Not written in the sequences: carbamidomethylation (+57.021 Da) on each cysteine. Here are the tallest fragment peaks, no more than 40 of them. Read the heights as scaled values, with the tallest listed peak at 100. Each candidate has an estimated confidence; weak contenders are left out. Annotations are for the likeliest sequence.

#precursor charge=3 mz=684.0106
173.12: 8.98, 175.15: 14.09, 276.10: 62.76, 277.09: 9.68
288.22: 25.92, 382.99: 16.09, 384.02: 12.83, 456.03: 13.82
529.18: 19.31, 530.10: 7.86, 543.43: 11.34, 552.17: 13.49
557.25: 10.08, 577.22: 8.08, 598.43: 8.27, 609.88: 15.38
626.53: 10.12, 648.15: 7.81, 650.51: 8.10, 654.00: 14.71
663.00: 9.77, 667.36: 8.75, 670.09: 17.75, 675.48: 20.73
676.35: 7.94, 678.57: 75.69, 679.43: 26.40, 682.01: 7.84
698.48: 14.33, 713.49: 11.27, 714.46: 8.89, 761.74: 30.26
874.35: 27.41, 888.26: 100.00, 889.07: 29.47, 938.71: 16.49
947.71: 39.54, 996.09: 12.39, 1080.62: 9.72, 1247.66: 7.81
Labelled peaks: y1 175.15, y2 276.10, y4 552.17, y13²⁺ 761.74, y17²⁺ 947.71, b5 529.18, b7 713.49, b16²⁺ 888.26, b13-H2O²⁺ 663.00, b17²⁺ or y17-H2O²⁺ 938.71, b5 13C 530.10
Rank 1: RGEADALICGLEGRFETR
How sure: probable, 90%
Modified residues: only the fixed ones
Elemental formula: C85H140N28O29S
Monoisotopic mass: 2049.0062 Da
Precursor error: +1.9 ppm
Matched intensity: 42%
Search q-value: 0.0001
Observed mass: 2049.010 Da

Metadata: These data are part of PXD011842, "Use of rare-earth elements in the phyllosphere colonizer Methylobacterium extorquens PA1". Sample organism: Methylorubrum extorquens PA1. The sample: strain: PA1; material: bacterial cells; setting: in planta (Arabidopsis thaliana phyllosphere). Digestion was done with trypsin. Precursors were fragmented using HCD; instrument: Orbitrap Fusion. The fragment scans are low resolution (about ±0.5 m/z).